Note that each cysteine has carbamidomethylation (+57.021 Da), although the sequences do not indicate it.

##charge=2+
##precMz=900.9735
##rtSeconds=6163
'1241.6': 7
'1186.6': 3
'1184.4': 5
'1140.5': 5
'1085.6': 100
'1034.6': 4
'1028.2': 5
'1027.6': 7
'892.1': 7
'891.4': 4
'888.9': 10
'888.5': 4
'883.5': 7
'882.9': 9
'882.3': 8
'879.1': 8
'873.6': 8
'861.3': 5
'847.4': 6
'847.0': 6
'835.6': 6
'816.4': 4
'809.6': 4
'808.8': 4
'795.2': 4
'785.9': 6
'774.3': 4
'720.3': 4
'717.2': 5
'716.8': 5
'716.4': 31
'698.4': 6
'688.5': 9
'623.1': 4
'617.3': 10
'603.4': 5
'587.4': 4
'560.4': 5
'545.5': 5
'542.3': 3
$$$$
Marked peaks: y5 545.5, y8 774.3, y9 873.6, y11 1085.6, y13 1241.6, b5 560.4, b6 617.3, b7 716.4, b10 1027.6, b5-H2O 542.3, b7-H2O 698.4, a7 688.5, prec-H2O(2+) 892.1
Proposed peptide: IVFAEGVPDVGGDSGLLR
Posterior probability: 90%
Formula: C80H129N21O26 | Precursor mass error: -5.2 ppm | Bond coverage: 6 of 17 | Organism: Prymnesium parvum

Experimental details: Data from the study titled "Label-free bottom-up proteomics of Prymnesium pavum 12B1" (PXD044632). The sample material stems from Prymnesium parvum. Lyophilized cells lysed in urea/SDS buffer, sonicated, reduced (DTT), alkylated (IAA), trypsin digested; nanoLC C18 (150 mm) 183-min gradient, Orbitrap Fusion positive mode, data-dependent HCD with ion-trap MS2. Recorded for this sample: strain: 12B1; material: lyophilized cell pellet; extract: tryptic peptides (urea/SDS lysate). Cleaved with trypsin. Instrument = Orbitrap Fusion; fragmentation = CID. Fragment masses are of low resolution, good to about 0.5 m/z.